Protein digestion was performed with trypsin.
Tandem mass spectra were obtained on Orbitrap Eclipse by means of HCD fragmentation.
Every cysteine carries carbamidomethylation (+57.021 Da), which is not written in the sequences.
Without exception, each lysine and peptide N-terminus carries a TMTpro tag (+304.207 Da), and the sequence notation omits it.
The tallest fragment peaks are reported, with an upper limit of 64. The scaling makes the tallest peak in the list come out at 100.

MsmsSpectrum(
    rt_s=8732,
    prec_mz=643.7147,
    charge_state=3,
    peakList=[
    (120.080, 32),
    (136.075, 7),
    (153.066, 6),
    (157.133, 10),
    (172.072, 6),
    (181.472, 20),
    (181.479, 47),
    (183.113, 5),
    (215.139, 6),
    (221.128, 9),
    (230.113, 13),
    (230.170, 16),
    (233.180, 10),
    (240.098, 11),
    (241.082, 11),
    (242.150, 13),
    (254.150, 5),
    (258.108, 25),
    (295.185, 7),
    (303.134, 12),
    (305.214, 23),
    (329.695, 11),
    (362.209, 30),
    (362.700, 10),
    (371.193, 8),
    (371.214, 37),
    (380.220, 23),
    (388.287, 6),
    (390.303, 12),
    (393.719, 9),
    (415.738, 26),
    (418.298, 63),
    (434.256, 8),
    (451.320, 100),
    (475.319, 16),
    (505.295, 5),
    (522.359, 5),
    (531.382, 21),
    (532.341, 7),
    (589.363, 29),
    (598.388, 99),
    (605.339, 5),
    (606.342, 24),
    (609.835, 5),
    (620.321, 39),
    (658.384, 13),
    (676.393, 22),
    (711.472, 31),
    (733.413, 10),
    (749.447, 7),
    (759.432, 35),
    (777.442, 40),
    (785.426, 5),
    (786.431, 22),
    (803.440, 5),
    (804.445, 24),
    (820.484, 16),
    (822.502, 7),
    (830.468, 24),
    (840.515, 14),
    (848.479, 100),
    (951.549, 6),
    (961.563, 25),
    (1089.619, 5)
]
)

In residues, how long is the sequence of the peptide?
It contains 12 residues.

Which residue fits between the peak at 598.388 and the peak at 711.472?
Between the peaks lies a gap of 113.084, matching leucine or isoleucine (L/I), for which the residue mass is 113.084.

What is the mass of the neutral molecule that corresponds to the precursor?
It is 1928.122 Da, since (m/z − 1.00728) × 3 gives that value.

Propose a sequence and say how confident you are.
IGNSTAIQELFK, 99%

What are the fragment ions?
451.320,y1
598.388,y2
711.472,y3
840.515,y4
418.298,b1
475.319,b2
589.363,b3
676.393,b4
777.442,b5
848.479,b6
961.563,b7
1089.619,b8
822.502,y4-H2O
951.549,y5-NH3
658.384,b4-H2O
759.432,b5-H2O
830.468,b6-H2O
390.303,a1
749.447,a5
820.484,a6
172.072,internal GN
230.113,internal QE-CO
240.098,internal QE-H2O
242.150,internal IQ
258.108,internal QE
371.193,internal IQE
120.080,immonium F
305.214,cleaved tag

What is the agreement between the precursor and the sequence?
Referenced to the computed m/z of 643.7149, the error is -0.3 ppm.

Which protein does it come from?
Tubulin beta-3 chain (TUBB3, Q13509, Homo sapiens), residues 368 to 379 (not unique: other genes encoding it, 8).

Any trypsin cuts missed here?
Missed cleavages: none.

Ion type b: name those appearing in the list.
b1, b2, b3, b4, b5, b6, b7 and b8.